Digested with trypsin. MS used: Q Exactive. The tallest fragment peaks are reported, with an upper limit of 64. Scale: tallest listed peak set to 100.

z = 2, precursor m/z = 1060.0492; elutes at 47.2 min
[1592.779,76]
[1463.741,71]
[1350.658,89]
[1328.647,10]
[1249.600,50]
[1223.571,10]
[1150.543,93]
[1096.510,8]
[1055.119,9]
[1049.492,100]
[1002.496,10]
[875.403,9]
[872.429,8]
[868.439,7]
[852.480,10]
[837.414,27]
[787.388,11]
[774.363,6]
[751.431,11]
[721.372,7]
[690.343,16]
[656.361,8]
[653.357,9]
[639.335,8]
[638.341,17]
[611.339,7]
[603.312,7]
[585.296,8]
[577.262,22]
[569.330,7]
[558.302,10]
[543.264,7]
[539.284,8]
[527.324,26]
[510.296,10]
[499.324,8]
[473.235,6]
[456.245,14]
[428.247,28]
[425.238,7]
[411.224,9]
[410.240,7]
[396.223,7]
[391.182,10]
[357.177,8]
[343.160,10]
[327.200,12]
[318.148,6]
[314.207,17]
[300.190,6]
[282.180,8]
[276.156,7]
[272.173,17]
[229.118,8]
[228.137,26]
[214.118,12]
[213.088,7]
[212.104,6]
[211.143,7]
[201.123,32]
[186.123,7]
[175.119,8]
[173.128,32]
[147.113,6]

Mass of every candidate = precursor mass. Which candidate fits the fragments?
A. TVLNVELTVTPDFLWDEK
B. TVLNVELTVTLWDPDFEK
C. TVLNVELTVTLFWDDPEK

The peptide is TVLNVELTVTPDFLWDEK (A). Count the b and y ions that match: 17 for A, 13 for B and 13 for C.

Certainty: 99%
Fragment annotation: 147.11 is y1 | 276.16 is y2 | 391.18 is y3 | 577.26 is y4 | 690.34 is y5 | 837.41 is y6 | 1049.49 is y8 | 1150.54 is y9 | 1249.60 is y10 | 1350.66 is y11 | 1463.74 is y12 | 1592.78 is y13 | 201.12 is b2 | 314.21 is b3 | 428.25 is b4 | 527.32 is b5 | 656.36 is b6 | 410.24 is b4-H2O | 411.22 is b4-NH3 | 510.30 is b5-NH3 | 639.34 is b6-NH3 | 751.43 is b7-H2O | 852.48 is b8-H2O | 173.13 is a2 | 499.32 is a5 | 186.12 is internal NV-CO | 213.09 is internal PD | 214.12 is internal NV | 228.14 is internal LN | 229.12 is internal VE | 327.20 is internal VLN | 343.16 is internal NVE | 456.25 is internal LNVE